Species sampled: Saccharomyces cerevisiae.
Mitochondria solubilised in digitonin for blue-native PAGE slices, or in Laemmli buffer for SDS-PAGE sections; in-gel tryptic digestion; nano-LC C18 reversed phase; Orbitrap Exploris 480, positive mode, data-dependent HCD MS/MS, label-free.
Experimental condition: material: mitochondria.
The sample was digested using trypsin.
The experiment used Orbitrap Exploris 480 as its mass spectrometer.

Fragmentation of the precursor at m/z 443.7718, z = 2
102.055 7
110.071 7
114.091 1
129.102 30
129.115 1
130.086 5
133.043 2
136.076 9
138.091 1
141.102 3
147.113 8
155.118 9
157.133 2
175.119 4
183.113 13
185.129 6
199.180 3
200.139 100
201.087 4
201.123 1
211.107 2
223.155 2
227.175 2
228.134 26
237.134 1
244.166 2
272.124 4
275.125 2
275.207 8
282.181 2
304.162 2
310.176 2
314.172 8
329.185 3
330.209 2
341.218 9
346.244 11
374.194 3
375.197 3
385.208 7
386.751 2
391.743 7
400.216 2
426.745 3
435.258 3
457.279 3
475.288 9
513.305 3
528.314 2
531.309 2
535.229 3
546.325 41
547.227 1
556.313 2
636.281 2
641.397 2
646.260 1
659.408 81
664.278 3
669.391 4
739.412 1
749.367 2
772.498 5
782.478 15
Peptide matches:
- NLLAEAKK (99%)
Theoretical neutral mass: 885.5284 Da
Mass error: +0.8 ppm
Share of listed intensity explained: 77%
What each peak is: 102.055 = imm. E, 129.102 = y1-H2O, 130.086 = y1-NH3, 147.113 = y1, 157.133 = int. LA-CO, 185.129 = int. LA, 199.180 = int. LL-CO, 200.139 = a2, 201.087 = int. AE, 211.107 = b2-NH3, 227.175 = int. LL, 228.134 = b2, 272.124 = int. AEA, 275.207 = y2, 314.172 = int. LAE, 329.185 = int. EAK, 330.209 = y6²⁺, 341.218 = b3, 346.244 = y3, 385.208 = int. LAEA, 386.751 = y7²⁺, 400.216 = int. AEAK, 435.258 = prec-NH3²⁺, 457.279 = y4-H2O, 475.288 = y4, 528.314 = y5-H2O, 546.325 = y5, 641.397 = y6-H2O, 659.408 = y6, 772.498 = y7